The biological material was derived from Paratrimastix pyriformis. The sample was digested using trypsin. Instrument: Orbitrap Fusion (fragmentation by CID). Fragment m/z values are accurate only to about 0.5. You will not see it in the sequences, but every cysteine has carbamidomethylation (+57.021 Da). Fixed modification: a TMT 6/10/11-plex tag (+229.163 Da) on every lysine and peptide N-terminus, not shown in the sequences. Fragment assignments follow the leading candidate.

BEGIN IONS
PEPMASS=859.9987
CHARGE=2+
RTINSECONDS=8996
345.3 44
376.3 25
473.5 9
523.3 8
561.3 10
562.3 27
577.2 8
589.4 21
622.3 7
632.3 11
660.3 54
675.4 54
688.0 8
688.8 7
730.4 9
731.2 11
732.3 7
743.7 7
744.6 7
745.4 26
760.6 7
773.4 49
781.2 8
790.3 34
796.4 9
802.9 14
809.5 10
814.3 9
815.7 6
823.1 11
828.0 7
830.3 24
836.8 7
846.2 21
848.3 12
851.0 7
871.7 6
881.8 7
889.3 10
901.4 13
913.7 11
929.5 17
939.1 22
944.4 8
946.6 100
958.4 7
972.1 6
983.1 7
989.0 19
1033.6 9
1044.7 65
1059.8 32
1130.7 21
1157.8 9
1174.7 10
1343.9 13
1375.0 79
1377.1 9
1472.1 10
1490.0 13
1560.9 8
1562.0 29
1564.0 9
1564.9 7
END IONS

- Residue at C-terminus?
  K (lysine).

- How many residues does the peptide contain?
  Residue count: 11.

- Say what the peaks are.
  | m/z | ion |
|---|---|
| 376.3 | y1+ +K |
| 562.3 | y2+ +W |
| 675.4 | y3+ +I |
| 790.3 | y4+ +D |
| 889.3 | y5+ +V |
| 946.6 | y6+ +G |
| 1059.8 | y7+ +I |
| 1130.7 | y8+ +A |
| 1375.0 | y10+ +PF |
| 688.0 | y10++ |
| 345.3 | b1+ +D |
| 589.4 | b3+ +PF |
| 660.3 | b4+ +A |
| 773.4 | b5+ +I |
| 830.3 | b6+ +G |
| 929.5 | b7+ +V |
| 1044.7 | b8+ +D |
| 1157.8 | b9+ +I |
| 1343.9 | b10+ +W |
| 561.3 | a3+ |
| 632.3 | a4+ |
| 851.0 | precursor-H2O++ |

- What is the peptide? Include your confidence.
  DPFAIGVDIWK
Reliability: 99%